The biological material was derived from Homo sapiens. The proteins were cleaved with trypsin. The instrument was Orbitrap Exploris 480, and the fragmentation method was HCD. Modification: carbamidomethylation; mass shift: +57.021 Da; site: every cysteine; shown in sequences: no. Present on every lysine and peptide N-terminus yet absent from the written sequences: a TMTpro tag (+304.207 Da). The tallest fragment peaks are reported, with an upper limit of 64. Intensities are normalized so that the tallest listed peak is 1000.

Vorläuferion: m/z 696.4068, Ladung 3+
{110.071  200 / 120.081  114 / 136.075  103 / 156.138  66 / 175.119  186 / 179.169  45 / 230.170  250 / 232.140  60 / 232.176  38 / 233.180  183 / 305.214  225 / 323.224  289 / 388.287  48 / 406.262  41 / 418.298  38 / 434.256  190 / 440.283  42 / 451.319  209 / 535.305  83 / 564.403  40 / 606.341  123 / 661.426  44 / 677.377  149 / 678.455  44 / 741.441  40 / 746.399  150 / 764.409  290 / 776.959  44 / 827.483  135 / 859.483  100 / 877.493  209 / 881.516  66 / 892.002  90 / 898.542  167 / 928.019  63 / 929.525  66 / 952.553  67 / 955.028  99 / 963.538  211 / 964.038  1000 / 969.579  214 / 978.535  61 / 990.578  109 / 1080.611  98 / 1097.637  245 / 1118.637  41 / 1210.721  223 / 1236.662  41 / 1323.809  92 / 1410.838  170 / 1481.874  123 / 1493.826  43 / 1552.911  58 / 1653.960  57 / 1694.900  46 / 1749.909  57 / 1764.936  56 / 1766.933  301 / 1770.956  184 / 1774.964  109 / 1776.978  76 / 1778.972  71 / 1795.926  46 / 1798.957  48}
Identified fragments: 678.455 -> y3 +KGR[Methyl], 898.542 -> y5 +GY, 969.579 -> y6 +A, 1097.637 -> y7 +Q, 1210.721 -> y8 +L, 1323.809 -> y9 +L, 1410.838 -> y10 +S, 1481.874 -> y11 +A, 741.441 -> y11 2+, 1552.911 -> y12 +A, 776.959 -> y12 2+, 1653.960 -> y13 +T, 827.483 -> y13 2+, 434.256 -> b1 +E, 535.305 -> b2 +T, 606.341 -> b3 +A, 677.377 -> b4 +A, 764.409 -> b5 +S, 877.493 -> b6 +L, 990.578 -> b7 +L, 1118.637 -> b8 +Q, 661.426 -> y3-NH3, 881.516 -> y5-NH3, 952.553 -> y6-NH3, 1080.611 -> y7-NH3, 746.399 -> b5-H2O, 859.483 -> b6-H2O, 406.262 -> a1, 136.075 -> immonium Y, 305.214 -> tag ion
Rank 1: ETAASLLQAGYKGR[Methyl] (about even)
Precursor neutral mass: 2086.199 Da